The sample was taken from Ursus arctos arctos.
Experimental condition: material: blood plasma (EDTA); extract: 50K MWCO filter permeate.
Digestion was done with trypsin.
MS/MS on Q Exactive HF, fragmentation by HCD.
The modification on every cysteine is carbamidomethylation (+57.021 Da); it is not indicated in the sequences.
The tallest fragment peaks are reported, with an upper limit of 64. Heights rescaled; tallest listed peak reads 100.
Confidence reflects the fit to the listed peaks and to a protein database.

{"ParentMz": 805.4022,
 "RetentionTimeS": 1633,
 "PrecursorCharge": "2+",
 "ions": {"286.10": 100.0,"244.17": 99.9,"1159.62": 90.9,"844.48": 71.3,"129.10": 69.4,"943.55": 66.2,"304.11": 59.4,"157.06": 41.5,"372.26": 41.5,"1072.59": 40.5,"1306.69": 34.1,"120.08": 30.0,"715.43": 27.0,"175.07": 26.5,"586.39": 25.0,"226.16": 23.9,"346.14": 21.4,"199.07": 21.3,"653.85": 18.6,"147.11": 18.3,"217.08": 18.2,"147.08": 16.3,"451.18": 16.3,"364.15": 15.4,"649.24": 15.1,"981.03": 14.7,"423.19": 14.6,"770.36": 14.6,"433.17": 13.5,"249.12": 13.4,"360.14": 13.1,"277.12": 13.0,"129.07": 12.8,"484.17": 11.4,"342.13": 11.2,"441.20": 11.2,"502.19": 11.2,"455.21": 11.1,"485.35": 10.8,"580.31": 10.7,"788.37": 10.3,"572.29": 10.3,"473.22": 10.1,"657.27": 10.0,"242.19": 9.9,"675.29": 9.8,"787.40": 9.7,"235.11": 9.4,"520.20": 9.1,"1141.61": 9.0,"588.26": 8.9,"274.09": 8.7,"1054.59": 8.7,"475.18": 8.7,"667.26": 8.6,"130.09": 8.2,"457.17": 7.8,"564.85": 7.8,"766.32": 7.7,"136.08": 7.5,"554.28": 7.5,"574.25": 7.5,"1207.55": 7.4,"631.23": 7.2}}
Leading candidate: SSEFSEVEETLKPK 0.99
Modifications: none
Calculated monoisotopic mass: 1608.7883 Da
Precursor error: +1.0 ppm
Matched intensity: 85%
Bonds covered: 12 of 13
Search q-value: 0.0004
From protein: Complement factor H (CFH, A0A452TER0)
Protein positions: 874-887
Precursor neutral mass: 1608.790 Da
Order not fixed by the main ion series: none
Fragment ions: 147.11 is y1, 244.17 is y2, 372.26 is y3, 485.35 is y4, 586.39 is y5, 715.43 is y6, 844.48 is y7, 943.55 is y8, 1072.59 is y9, 1159.62 is y10, 580.31 is y10(2+), 1306.69 is y11, 653.85 is y11(2+), 175.07 is b2, 304.11 is b3, 451.18 is b4, 667.26 is b6, 766.32 is b7, 129.10 is y1-H2O, 130.09 is y1-NH3, 226.16 is y2-H2O, 1054.59 is y9-H2O, 1141.61 is y10-H2O, 157.06 is b2-H2O, 286.10 is b3-H2O, 433.17 is b4-H2O, 520.20 is b5-H2O, 649.24 is b6-H2O, 147.08 is a2, 423.19 is a4, 199.07 is internal SE-H2O, 217.08 is internal SE, 235.11 is internal FS, 242.19 is internal LK, 249.12 is internal EF-CO, 277.12 is internal EF, 342.13 is internal EET-H2O, 346.14 is internal SEF-H2O, 360.14 is internal EET, 364.15 is internal SEF, 473.22 is internal EETL, 120.08 is imm. F